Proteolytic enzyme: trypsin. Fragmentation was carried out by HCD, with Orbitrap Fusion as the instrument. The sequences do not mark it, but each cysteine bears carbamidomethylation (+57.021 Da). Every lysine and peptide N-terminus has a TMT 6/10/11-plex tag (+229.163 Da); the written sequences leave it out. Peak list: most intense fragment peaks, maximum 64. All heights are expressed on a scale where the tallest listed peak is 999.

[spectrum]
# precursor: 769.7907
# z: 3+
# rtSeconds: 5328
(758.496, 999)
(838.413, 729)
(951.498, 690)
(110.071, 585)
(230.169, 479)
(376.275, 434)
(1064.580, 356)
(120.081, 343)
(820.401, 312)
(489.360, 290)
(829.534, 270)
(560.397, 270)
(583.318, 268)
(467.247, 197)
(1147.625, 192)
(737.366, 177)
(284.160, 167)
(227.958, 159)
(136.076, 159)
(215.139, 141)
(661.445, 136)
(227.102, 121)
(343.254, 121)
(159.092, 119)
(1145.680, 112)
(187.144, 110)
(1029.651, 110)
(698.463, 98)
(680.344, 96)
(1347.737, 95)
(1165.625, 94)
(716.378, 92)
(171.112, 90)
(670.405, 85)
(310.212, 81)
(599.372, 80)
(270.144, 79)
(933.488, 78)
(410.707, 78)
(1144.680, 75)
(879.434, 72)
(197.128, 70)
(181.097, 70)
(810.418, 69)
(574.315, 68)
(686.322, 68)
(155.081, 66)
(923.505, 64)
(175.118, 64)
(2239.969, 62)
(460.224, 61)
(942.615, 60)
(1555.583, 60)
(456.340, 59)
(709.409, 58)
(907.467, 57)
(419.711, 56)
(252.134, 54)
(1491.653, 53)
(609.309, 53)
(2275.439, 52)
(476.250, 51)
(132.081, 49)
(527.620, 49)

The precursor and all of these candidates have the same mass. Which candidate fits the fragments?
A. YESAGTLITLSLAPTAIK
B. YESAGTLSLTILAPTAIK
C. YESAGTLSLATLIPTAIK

Answer: A

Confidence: confident, 99%
Annotation: imm. Y (136.076) | TL-CO internal (187.144) | TL-H2O internal (197.128) | TL internal (215.139) | whole tag (230.169) | APT-H2O internal (252.134) | APT internal (270.144) | y1 (376.275) | y2 (489.360) | y3 (560.397) | b3 (609.309) | y4 (661.445) | b4 (680.344) | b5 (737.366) | y5 (758.496) | a6 (810.418) | b6-H2O (820.401) | y6 (829.534) | b6 (838.413) | a7 (923.505) | b7-H2O (933.488) | y7 (942.615) | b7 (951.498) | y8 (1029.651) | b8 (1064.580) | b9-H2O (1147.625) | b9 (1165.625) | b11-H2O (1347.737)